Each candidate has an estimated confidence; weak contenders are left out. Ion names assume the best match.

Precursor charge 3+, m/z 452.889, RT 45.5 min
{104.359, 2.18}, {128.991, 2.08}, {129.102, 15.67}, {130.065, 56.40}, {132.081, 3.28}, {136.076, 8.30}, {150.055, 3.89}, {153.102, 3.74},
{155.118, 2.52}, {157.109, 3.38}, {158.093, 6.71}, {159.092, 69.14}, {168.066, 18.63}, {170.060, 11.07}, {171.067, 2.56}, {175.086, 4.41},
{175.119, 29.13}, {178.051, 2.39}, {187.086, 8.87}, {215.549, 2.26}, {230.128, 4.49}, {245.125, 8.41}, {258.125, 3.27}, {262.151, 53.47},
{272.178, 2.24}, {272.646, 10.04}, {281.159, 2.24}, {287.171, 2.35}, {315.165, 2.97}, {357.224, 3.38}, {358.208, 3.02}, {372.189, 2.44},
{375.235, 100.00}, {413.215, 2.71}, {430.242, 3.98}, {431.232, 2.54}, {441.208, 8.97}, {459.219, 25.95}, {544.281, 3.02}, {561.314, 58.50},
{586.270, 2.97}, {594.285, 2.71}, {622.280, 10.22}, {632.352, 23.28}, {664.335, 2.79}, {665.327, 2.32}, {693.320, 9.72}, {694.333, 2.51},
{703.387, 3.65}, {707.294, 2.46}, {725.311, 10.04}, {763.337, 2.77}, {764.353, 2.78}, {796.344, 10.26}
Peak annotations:
* 175.119 = y1 +R
* 262.151 = y2 +S
* 375.235 = y3 +L
* 544.281 = b4
* 272.646 = b4++
* 157.109 = y1-H2O
* 158.093 = y1-NH3
* 245.125 = y2-NH3
* 357.224 = y3-H2O
* 358.208 = y3-NH3
Plausible peptides:
  RC[Carbamidomethyl]ARHGEDLSR | 0.90
Modifications: carbamidomethylation on C2 | Formula: C52H89N23O18S | Calculated mass: 1355.6477 Da | Matched intensity: 34% | Bond coverage: 4 of 10 | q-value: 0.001 | Taxon: Homo sapiens | Order not fixed by the main ion series: R1-R4, H5-D8

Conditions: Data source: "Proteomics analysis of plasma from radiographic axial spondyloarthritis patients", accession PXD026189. organism=Homo sapiens. Digestion was done with trypsin. Acquisition was done on Q Exactive HF.